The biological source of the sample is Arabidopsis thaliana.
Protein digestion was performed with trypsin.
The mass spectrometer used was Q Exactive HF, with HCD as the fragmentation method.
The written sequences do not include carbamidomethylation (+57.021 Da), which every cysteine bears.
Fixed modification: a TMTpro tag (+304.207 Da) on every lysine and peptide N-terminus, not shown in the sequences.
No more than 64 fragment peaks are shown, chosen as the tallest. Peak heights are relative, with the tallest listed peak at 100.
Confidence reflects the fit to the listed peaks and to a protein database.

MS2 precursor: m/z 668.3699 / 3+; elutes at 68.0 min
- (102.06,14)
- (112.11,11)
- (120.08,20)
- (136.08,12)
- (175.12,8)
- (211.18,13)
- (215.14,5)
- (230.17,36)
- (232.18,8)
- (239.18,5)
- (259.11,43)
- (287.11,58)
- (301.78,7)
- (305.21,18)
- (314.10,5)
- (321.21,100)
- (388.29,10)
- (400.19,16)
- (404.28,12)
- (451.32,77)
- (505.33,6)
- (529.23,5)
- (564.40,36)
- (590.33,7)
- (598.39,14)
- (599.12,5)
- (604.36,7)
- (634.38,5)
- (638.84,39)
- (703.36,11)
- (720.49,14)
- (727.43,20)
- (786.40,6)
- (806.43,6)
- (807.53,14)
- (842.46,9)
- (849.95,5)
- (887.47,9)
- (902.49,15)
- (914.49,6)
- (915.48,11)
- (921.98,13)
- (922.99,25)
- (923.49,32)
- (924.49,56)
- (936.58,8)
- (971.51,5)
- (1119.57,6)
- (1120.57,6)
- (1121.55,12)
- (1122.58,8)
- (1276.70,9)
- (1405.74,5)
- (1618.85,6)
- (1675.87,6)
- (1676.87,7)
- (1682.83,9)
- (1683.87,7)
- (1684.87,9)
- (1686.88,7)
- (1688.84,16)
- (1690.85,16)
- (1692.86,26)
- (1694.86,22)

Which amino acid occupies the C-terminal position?
Residue: lysine (K).

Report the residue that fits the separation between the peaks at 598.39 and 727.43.
The separation is 129.04, consistent with glutamate (E) at residue mass 129.04.

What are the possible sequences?
VTERELEDEFK - 0.99

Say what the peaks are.
451.32 -> y_1, 638.84 -> b_8++, 120.08 -> F immonium, 727.43 -> y_3, 305.21 -> whole tag, 902.49 -> b_5-NH3, 102.06 -> E immonium, 598.39 -> y_2, 404.28 -> b_1, 703.36 -> b_9++, 842.46 -> y_4, 505.33 -> b_2, 634.38 -> b_3, 971.51 -> y_5

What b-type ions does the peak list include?
b1, b2, b3, b8 and b9.

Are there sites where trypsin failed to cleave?
The enzyme failed to cut after R4, giving a count of 1.

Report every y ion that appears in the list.
y1, y2, y3, y4 and y5.